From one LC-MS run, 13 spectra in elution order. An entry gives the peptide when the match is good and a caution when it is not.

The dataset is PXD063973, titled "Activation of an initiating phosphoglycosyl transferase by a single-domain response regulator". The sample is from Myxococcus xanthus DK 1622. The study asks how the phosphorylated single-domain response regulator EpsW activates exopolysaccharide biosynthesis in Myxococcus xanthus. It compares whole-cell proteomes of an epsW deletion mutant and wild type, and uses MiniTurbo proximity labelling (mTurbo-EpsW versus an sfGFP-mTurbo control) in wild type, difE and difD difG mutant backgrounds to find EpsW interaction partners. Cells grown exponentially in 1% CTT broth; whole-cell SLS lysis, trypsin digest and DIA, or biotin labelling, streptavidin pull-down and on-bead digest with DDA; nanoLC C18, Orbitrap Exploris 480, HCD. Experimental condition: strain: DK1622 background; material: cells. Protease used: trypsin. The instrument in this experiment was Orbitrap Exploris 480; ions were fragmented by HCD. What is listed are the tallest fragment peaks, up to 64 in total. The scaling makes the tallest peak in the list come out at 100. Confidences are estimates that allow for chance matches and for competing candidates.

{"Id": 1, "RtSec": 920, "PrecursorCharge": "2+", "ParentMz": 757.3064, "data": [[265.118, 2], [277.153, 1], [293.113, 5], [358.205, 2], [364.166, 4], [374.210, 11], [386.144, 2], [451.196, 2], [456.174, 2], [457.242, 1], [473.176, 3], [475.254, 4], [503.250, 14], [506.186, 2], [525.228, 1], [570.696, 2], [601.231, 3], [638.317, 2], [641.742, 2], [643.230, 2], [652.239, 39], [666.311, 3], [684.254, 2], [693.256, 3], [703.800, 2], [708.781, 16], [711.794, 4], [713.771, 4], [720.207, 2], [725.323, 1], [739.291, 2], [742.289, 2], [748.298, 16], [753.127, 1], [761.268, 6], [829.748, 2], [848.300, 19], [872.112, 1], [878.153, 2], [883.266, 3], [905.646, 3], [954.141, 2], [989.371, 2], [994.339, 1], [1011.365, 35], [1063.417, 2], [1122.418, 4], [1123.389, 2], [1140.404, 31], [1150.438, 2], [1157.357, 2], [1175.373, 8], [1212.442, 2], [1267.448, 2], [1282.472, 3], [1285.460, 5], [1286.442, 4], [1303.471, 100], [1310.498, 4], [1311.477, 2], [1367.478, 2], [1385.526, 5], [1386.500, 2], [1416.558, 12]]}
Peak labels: no assignments
Candidate: no peptide assigned

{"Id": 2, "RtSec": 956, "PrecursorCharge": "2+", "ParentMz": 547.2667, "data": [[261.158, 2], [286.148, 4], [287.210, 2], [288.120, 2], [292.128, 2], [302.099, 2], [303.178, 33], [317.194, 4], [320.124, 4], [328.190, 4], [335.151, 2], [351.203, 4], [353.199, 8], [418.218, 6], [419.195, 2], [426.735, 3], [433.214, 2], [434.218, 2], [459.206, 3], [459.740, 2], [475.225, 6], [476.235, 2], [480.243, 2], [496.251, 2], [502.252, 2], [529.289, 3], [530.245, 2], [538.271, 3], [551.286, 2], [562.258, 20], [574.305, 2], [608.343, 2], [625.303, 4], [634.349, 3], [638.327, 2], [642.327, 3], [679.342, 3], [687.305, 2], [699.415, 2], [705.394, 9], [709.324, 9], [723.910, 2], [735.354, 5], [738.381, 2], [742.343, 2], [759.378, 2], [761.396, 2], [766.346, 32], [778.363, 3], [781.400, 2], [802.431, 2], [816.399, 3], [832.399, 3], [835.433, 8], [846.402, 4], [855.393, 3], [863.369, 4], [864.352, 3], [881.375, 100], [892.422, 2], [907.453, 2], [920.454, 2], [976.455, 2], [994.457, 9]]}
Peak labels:
303.178,y2 +QR
475.225,y4 +GD
562.258,y5 +S
709.324,y6 +F
766.346,y7 +G
881.375,y8 +D
994.457,y9 +I
328.190,b3 +VID
286.148,y2-NH3
863.369,y8-H2O
864.352,y8-NH3
976.455,y9-H2O
292.128,int. GFS
320.124,int. DGF
Candidate: VIDGFSGDQR
Estimated confidence: 0.99

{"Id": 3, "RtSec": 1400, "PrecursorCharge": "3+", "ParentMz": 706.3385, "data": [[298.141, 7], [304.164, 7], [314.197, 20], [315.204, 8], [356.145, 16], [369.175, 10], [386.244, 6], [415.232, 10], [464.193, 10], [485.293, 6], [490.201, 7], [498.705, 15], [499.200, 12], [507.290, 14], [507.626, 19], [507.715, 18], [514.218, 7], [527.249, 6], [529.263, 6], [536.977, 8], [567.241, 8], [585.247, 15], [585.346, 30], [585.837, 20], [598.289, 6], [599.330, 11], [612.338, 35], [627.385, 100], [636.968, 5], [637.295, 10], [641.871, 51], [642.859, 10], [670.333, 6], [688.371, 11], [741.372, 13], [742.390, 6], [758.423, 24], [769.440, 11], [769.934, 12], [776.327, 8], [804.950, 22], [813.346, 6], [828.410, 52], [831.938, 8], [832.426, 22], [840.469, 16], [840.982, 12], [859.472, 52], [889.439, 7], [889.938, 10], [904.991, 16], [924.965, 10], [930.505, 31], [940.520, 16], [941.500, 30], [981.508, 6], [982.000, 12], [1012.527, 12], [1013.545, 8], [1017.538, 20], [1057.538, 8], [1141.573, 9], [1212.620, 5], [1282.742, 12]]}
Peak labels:
304.164,y2 +ER
627.385,y5 +PIL
314.197,y5^2
758.423,y6 +M
859.472,y7 +T
930.505,y8 +A
1017.538,y9 +S
356.145,int. PEE
514.218,int. PEESA
Candidate: ATPEESAANNNSATMPILER with an M+1 precursor
Estimated confidence: 0.90

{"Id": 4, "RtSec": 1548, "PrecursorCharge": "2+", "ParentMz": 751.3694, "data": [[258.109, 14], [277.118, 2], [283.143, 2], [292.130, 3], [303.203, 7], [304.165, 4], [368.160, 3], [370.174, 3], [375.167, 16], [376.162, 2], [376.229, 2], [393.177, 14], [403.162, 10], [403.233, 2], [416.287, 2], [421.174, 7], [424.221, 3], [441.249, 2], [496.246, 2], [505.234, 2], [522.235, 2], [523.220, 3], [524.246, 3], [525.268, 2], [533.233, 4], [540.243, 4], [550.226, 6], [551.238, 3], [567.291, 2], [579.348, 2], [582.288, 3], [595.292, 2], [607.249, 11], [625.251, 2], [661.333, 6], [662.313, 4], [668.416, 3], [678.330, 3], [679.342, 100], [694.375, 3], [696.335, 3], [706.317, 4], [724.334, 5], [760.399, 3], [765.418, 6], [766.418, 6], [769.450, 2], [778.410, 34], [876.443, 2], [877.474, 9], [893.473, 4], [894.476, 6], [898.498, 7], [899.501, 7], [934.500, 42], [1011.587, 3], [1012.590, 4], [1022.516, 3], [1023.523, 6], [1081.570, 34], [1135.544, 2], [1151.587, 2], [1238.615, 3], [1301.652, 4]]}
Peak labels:
424.221,y3 +NYK
525.268,y4 +T
582.288,y5 +G
679.342,y6 +P
778.410,y7 +V
877.474,y8 +V
934.500,y9 +G
1081.570,y10 +F
1301.652,y12 +GY
258.109,b3 +EAG
421.174,b4 +Y
724.334,b7 +FGV
661.333,y6-H2O
662.313,y6-NH3
760.399,y7-H2O
678.330,y13-NH3^2
403.162,b4-H2O
550.226,b5-H2O
607.249,b6-H2O
706.317,b7-H2O
393.177,a4
696.335,a7
292.130,int. AGY
304.165,int. FGV
368.160,int. GYF
370.174,int. PGTN
403.233,int. FGVV
533.233,int. PGTNY
Candidate: EAGYFGVVPGTNYK
Estimated confidence: 0.99

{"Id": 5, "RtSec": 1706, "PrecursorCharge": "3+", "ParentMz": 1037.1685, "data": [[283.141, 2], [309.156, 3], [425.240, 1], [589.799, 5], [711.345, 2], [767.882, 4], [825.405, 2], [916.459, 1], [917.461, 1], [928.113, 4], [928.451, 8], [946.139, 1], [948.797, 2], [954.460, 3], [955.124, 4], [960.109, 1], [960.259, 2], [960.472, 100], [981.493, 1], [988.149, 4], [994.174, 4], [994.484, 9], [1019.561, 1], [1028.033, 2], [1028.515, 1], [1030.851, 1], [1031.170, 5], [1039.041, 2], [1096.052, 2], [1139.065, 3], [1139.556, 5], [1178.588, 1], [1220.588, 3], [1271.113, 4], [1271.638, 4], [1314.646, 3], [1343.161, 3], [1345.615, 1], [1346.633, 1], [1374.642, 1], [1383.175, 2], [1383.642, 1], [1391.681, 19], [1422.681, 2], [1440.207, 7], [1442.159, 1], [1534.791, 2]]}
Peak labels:
425.240,y8^2
1178.588,y11 +AEE
589.799,y11^2
711.345,y14^2 +GAD
1534.791,y15 +I
767.882,y15^2
825.405,y16^2 +D
917.461,y18^2 +AI
981.493,y19^2 +Q
1139.065,y22^2 +SDL
1220.588,y23^2 +Y
1271.113,y24^2 +T
1314.646,y25^2 +S
1343.161,y26^2 +G
1391.681,y27^2 +P
1440.207,y28^2 +P
960.472,y28^3
1346.633,b14
1383.175,y27-NH3^2
309.156,b4-H2O
1031.170,precursor-NH3^3
Candidate: GATPPGSTYSDLQAIDIGADAEEGRYGGAIR with an M+1 precursor
Estimated confidence: 0.99

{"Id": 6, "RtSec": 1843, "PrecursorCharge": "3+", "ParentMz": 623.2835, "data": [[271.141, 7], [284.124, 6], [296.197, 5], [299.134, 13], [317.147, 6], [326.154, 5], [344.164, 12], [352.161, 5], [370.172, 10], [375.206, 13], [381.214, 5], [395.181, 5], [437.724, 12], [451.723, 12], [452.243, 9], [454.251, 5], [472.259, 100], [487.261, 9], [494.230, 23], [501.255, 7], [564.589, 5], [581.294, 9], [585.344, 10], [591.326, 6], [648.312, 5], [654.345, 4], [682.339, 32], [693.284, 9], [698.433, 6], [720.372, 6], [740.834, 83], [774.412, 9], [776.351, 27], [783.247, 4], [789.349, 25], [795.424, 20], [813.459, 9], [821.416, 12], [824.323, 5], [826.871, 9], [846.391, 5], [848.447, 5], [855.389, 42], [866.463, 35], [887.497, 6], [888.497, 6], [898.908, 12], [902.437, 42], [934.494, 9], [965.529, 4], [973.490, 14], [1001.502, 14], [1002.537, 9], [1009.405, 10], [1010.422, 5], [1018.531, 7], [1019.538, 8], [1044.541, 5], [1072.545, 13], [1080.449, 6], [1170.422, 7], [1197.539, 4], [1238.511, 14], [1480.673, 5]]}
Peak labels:
375.206,y3 +PMK
472.259,y4 +P
585.344,y5 +L
698.433,y6 +L
813.459,y7 +D
973.490,y8 +C[Carbamidomethyl]
1044.541,y9 +A
1480.673,y13
740.834,y13^2
776.351,y14^2 +A
826.871,y15^2 +T
855.389,y16^2 +G
898.908,y17^2 +S
317.147,b4
693.284,b8
824.323,b9 +M
1170.422,b12 +AC[Carbamidomethyl]D
454.251,y4-H2O
846.391,y16-H2O^2
299.134,b4-H2O
370.172,b5-H2O
326.154,int. PPM
Candidate: ASGTAPADMAC[Carbamidomethyl]DLLPPMK and a sodium ion in place of a proton (+21.982 Da), position not fixed by the fragments
Estimated confidence: 0.90

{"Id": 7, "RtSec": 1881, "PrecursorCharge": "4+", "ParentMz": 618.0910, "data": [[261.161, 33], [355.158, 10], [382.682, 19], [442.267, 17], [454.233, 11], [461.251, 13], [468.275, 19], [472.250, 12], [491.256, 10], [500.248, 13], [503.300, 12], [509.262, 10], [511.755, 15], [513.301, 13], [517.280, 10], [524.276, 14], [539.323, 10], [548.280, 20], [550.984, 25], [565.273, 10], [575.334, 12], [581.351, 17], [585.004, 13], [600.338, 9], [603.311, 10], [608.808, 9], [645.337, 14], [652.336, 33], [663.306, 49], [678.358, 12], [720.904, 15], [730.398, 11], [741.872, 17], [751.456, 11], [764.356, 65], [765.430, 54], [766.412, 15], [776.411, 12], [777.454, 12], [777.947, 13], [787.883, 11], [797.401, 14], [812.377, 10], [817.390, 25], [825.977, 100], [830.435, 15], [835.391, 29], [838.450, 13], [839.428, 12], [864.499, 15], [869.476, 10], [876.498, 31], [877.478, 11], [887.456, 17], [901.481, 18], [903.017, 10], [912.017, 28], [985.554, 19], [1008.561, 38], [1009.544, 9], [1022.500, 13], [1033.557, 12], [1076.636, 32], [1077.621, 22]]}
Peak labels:
468.275,y4
581.351,y5 +L
751.456,y7 +GI
1076.636,y10 +PEV
720.904,y13^2 +INH
777.454,y14^2 +I
825.977,y15^2 +P
550.984,y15^3
876.498,y16^2 +T
912.017,y17^2 +A
985.554,y18^2 +F
500.248,b6
903.017,y17-H2O^2
472.250,a6
575.334,int. PIINH
Candidate: GQSGGLFATPIINHPEVGILGVHR
Estimated confidence: 0.90

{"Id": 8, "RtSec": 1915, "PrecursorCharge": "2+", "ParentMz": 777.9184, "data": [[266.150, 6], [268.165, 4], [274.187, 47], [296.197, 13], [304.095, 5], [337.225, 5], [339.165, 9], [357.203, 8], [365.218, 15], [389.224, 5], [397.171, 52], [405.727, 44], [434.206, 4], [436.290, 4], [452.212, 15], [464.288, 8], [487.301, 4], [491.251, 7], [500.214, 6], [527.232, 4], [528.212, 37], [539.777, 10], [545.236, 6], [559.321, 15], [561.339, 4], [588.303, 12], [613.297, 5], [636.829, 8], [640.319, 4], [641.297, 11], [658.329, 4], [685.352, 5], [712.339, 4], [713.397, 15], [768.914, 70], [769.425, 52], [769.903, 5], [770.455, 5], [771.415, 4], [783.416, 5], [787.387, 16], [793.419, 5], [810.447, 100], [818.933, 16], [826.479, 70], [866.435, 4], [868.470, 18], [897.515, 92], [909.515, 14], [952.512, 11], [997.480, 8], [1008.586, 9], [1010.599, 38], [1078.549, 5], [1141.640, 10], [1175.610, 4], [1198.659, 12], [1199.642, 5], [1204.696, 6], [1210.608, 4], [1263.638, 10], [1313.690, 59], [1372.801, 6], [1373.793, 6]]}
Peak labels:
274.187,y2 +VR
559.321,y5 +GLD
826.479,y8 +GPI
897.515,y9 +A
1010.599,y10 +I
1141.640,y11 +M
1198.659,y12 +G
1313.690,y13 +N[Deamidated]
545.236,b5
658.329,b6 +I
339.165,b3-H2O
397.171,b4-NH3
527.232,b5-H2O
528.212,b5-NH3
641.297,b6-NH3
712.339,b7-NH3
1263.638,b13-H2O
768.914,precursor-H2O^2
268.165,int. GPI
304.095,int. N[Deamidated]GM
Candidate: QLN[Deamidated]GMIAGPIGLDVR
Estimated confidence: 0.98

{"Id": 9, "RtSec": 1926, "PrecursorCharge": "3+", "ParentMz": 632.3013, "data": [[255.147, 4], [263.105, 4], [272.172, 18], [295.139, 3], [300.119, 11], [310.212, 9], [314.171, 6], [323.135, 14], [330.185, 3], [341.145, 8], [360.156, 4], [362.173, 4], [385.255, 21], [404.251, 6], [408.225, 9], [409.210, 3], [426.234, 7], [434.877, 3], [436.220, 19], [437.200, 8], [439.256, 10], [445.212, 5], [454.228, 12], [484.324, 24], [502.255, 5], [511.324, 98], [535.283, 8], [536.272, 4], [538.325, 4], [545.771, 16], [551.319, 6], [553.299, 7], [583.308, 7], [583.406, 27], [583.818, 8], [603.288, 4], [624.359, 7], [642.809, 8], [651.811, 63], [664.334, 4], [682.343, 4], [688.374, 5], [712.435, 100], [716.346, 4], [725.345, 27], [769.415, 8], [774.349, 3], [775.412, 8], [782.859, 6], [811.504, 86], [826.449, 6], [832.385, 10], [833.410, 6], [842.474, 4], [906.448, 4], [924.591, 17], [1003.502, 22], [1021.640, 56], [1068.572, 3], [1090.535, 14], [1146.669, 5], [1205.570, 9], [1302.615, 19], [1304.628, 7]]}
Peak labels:
404.251,y4
551.319,y5 +F
688.374,y6 +H
775.412,y7 +S
906.448,y8 +M
1003.502,y9 +P
502.255,y9^2
1090.535,y10 +S
545.771,y10^2
1205.570,y11 +D
603.288,y11^2
1302.615,y12 +P
651.811,y12^2
725.345,y13^2 +F
782.859,y14^2 +D
832.385,y15^2 +V
330.185,b3 +MVV
445.212,b4 +D
642.809,y12-H2O^2
716.346,y13-H2O^2
774.349,y14-NH3^2
300.119,int. PDS
314.171,int. VVD
360.156,int. DFP
362.173,int. VDF
Candidate: MVVDFPDSPMSHFSLGK with an M+1 precursor
Estimated confidence: 0.99

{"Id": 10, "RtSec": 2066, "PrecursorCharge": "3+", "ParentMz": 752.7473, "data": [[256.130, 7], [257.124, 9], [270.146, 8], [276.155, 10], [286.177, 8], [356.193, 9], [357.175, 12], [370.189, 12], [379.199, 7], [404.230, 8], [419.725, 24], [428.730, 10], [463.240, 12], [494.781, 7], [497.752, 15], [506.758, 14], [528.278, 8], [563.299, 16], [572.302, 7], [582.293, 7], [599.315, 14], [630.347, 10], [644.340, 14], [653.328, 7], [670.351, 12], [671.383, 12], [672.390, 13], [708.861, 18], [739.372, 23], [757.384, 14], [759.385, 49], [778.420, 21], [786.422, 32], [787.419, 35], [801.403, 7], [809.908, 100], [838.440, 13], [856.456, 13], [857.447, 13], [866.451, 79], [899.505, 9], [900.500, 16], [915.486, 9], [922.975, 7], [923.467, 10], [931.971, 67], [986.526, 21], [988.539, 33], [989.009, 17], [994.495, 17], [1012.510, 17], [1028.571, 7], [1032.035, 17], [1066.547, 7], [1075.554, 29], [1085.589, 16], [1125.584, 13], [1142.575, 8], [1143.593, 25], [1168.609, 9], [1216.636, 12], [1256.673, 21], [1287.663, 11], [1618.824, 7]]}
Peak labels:
778.420,y7
988.539,y9 +PI
494.781,y9^2
1287.663,y12 +QGN
644.340,y12^2
257.124,b4
356.193,b5 +V
1085.589,y10-NH3
1142.575,y11-NH3
Candidate: GAGAVVLVVDSQGNPIGQALYAR with an M+1 precursor
Estimated confidence: 0.45

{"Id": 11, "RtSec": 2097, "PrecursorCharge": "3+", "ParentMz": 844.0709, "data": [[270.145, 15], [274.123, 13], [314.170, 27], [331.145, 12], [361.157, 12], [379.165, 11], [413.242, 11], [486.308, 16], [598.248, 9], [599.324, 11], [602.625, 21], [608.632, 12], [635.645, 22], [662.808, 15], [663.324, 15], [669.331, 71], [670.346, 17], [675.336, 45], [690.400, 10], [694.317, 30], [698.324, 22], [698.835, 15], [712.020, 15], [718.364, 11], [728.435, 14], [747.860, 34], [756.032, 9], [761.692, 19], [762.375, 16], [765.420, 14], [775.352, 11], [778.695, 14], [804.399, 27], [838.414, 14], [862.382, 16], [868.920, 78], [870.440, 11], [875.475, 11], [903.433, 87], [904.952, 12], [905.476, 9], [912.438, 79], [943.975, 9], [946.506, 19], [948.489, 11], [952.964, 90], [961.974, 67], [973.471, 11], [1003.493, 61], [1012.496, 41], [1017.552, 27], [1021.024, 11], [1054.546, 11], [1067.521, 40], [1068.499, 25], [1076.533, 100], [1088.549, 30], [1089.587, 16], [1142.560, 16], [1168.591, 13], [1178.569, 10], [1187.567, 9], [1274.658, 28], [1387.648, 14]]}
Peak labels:
379.165,y4
662.808,b12^2
698.324,b13^2 +A
747.860,b14^2 +V
804.399,b15^2 +L
868.920,b16^2 +E
912.438,b17^2 +S
961.974,b18^2 +V
1012.496,b19^2 +T
1076.533,b20^2 +Q
361.157,y4-H2O
663.324,y13-H2O^2
903.433,b17-H2O^2
952.964,b18-H2O^2
1003.493,b19-H2O^2
1067.521,b20-H2O^2
274.123,int. MAA
314.170,int. VDV
331.145,int. QMA
413.242,int. AVLE
Candidate: VEDGKEESVDVHAVLESVTQMAAS
Estimated confidence: 0.90

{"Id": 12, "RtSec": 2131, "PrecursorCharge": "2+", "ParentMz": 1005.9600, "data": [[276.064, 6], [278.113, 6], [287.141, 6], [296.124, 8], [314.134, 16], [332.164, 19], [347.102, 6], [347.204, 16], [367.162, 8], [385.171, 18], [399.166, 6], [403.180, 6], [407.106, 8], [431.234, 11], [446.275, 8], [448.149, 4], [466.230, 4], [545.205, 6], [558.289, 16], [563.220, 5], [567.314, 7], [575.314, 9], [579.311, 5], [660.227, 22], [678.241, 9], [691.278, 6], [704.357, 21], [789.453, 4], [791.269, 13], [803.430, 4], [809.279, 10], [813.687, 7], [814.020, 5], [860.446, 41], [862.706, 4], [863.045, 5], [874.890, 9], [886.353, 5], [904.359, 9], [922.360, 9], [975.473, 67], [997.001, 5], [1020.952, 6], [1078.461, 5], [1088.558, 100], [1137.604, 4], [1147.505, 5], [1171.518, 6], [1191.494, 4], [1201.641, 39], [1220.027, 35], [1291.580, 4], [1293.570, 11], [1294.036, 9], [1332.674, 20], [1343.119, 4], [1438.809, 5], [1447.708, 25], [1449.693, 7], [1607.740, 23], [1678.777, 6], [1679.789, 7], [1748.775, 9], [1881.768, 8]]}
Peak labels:
347.204,y3 +TAR
446.275,y4 +V
575.314,y5 +E
704.357,y6 +E
803.430,y7 +V
860.446,y8 +G
975.473,y9 +D
1088.558,y10 +I
1201.641,y11 +I
1332.674,y12 +M
1447.708,y13 +D
1607.740,y14 +C[Carbamidomethyl]
1678.777,y15 +A
403.180,b4
678.241,b6 +C[Carbamidomethyl]D
809.279,b7 +M
922.360,b8 +I
558.289,y5-NH3
314.134,b3-H2O
385.171,b4-H2O
545.205,b5-H2O
660.227,b6-H2O
791.269,b7-H2O
904.359,b8-H2O
276.064,int. C[Carbamidomethyl]D
347.102,int. AC[Carbamidomethyl]D
407.106,int. C[Carbamidomethyl]DM
448.149,int. TAC[Carbamidomethyl]D
1679.789,y15+i
Candidate: ETTAC[Carbamidomethyl]DMIIDGVEEVTAR with an M+1 precursor
Estimated confidence: 0.99

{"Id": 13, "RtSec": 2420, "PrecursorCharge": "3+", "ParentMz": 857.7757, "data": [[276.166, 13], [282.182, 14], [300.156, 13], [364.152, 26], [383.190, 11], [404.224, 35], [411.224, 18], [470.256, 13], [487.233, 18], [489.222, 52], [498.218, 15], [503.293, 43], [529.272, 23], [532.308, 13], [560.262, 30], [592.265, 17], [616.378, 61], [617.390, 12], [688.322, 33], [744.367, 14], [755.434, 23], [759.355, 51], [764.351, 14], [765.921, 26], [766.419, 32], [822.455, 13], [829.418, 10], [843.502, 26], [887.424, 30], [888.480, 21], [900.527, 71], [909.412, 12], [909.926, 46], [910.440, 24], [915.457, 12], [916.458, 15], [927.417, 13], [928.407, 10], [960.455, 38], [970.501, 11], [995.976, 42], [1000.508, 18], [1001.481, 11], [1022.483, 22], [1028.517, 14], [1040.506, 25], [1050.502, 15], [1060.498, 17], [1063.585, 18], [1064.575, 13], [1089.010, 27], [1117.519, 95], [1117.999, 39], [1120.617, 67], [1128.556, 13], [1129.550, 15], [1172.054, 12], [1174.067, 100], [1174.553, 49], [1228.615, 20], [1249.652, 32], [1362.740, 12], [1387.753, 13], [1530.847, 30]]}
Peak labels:
276.166,y2 +TR
404.224,y3 +Q
503.293,y4 +V
616.378,y5 +L
843.502,y7 +NL
900.527,y8 +G
1063.585,y9 +Y
532.308,y9^2
1120.617,y10 +G
1249.652,y11 +E
1362.740,y12 +L
1530.847,y14 +PA
765.921,y14^2
822.455,y15^2 +L
364.152,b3 +AYE
592.265,b5 +LD
764.351,b7 +AT
927.417,b8 +Y
1040.506,b9 +L
909.412,b8-H2O
1022.483,b9-H2O
282.182,int. LPA
300.156,int. LDA
411.224,int. PALE
766.419,y14^2+i
Candidate: AYELDATYLPALEGYGNLLVQTR with an M+1 precursor
Estimated confidence: 0.99